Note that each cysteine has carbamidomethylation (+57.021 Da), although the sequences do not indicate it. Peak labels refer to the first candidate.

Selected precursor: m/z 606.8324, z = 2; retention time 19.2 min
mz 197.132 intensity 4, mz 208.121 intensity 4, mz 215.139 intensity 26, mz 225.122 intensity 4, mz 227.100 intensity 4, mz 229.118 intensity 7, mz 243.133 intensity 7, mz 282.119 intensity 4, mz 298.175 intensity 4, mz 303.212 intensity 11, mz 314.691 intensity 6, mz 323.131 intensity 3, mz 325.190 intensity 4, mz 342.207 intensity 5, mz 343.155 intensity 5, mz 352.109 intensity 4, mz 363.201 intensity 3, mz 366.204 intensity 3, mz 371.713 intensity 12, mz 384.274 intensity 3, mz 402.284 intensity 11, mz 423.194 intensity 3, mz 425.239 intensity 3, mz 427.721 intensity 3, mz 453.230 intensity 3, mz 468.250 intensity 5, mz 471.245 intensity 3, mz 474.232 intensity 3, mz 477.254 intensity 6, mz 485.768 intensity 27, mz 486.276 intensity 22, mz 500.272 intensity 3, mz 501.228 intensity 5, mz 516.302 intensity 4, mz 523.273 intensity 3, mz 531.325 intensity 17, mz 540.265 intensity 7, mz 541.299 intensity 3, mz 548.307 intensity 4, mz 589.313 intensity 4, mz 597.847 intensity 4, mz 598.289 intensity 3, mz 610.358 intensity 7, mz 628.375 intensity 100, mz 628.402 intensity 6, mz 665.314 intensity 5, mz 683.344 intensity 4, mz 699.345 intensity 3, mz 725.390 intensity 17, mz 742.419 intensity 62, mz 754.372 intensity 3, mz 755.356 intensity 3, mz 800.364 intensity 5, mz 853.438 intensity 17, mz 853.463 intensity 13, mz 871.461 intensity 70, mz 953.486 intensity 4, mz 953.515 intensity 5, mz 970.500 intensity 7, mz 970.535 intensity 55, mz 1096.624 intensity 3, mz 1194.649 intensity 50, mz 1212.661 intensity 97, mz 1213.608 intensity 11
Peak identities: y2 +KR 303.21, y3 +V 402.28, y4 +E 531.33, y5 +P 628.38, y5^2 314.69, y6 +N 742.42, y6^2 371.71, y7 +E 871.46, y8 +V 970.54, y8^2 485.77, b2 +EI 243.13, b4 +VE 471.25, y6-NH3 725.39, y6-NH3^2 363.20, y7-NH3^2 427.72, y8-NH3^2 477.25, b2-H2O 225.12, b4-H2O 453.23, b6-NH3 665.31, a2 215.14, parent 1212.66, internal-PE 227.10, internal-VE 229.12
Possible peptides:
* EIVENPEVKR (very strong, 99%)
Elemental formula: C52H89N15O18
Precursor mass error: -0.6 ppm
Intensity explained: 68%
Backbone bonds with an ion: 7 of 9
Taxon: Caulobacter vibrioides
Neutral mass: 1211.650 Da

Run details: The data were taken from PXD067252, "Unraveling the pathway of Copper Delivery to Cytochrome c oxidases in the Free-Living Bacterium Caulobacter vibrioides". Sample from Caulobacter vibrioides NA1000. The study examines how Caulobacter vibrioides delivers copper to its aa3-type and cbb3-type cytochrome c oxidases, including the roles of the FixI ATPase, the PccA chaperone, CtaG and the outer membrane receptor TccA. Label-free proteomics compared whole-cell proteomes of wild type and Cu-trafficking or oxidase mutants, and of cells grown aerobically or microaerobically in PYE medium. Conditions of this sample: strain: NA1000; material: whole cells. Cleaved with trypsin. The spectra were recorded on timsTOF Pro.